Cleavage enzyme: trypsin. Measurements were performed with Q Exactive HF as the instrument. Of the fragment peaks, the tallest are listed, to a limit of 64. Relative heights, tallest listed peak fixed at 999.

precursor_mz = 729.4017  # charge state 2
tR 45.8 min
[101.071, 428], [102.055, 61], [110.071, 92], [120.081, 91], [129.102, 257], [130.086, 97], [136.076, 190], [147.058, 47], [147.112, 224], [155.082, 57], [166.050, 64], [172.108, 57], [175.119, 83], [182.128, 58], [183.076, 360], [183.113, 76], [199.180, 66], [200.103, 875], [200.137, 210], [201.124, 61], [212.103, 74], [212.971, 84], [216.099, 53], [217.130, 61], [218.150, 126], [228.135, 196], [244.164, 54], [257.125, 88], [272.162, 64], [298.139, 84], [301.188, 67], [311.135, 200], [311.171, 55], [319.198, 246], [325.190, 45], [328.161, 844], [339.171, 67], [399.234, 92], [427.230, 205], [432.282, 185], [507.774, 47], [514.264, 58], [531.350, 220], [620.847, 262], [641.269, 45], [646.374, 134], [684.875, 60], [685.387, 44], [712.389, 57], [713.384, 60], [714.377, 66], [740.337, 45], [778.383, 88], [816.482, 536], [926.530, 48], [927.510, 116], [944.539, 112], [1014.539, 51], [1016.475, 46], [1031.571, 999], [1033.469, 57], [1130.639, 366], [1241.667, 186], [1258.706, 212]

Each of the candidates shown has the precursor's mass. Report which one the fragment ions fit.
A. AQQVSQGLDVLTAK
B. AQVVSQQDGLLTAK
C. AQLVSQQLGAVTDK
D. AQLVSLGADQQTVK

A, that is, AQQVSQGLDVLTAK. b and y ions matched in the spectrum: 15 for A, 6 for B, 3 for C and 3 for D.

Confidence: near certain, 99%
Fragment matches:
* 147.112 = y1
* 218.150 = y2
* 319.198 = y3
* 432.282 = y4
* 531.350 = y5
* 646.374 = y6
* 816.482 = y8
* 944.539 = y9
* 1031.571 = y10
* 1130.639 = y11
* 1258.706 = y12
* 200.103 = b2
* 328.161 = b3
* 427.230 = b4
* 514.264 = b5
* 129.102 = y1-H2O
* 130.086 = y1-NH3
* 200.137 = y2-H2O
* 201.124 = y2-NH3
* 301.188 = y3-H2O
* 926.530 = y9-H2O
* 927.510 = y9-NH3
* 1014.539 = y10-NH3
* 507.774 = y10-NH3^2+
* 1241.667 = y12-NH3
* 620.847 = y12-H2O^2+
* 684.875 = y13-H2O^2+
* 183.076 = b2-NH3
* 311.135 = b3-NH3
* 172.108 = a2
* 399.234 = a4
* 216.099 = int(SQ)
* 228.135 = int(QV)
* 257.125 = int(QQ)
* 101.071 = Q immonium